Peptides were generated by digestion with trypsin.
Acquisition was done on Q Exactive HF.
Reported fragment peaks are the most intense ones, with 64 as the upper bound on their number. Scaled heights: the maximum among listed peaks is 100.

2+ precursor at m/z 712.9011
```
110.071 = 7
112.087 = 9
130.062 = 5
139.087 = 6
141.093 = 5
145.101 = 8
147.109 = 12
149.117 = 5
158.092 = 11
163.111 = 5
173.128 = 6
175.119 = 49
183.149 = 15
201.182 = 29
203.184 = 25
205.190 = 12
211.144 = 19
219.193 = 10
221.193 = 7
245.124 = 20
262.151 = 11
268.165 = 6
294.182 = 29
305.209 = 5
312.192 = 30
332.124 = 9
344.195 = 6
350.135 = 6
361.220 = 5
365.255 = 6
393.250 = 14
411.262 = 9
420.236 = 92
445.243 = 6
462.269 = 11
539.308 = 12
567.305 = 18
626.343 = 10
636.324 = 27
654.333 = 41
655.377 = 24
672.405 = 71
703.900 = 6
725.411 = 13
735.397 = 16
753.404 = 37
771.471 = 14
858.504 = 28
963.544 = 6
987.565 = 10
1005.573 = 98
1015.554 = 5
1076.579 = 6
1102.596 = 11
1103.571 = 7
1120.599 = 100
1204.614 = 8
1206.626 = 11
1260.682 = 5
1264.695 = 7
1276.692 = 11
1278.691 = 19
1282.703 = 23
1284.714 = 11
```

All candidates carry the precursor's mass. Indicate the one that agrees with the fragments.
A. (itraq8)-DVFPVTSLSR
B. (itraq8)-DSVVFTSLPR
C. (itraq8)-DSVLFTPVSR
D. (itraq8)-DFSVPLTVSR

The answer is (itraq8)-DFSVPLTVSR, option D. b and y ions matched: 6 for A, 3 for B, 5 for C and 13 for D.

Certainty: confident, 99%
Fragment assignments: Imm-R-NH3 112.087, y1-NH3 158.092, y1 175.119, PL-CO internal 183.149, PL internal 211.144, y2-NH3 245.124, y2 262.151, PLT-H2O internal 294.182, PLT internal 312.192, y3-NH3 344.195, y3 361.220, VPLT internal 411.262, b1 420.236, y4-NH3 445.243, y4 462.269, a2 539.308, b2 567.305, a3 626.343, b3-H2O 636.324, b3 654.333, y6-NH3 655.377, y6 672.405, p-H2O^2 703.900, a4 725.411, b4-H2O 735.397, b4 753.404, y7 771.471, y8 858.504, b6 963.544, y9-H2O 987.565, y9 1005.573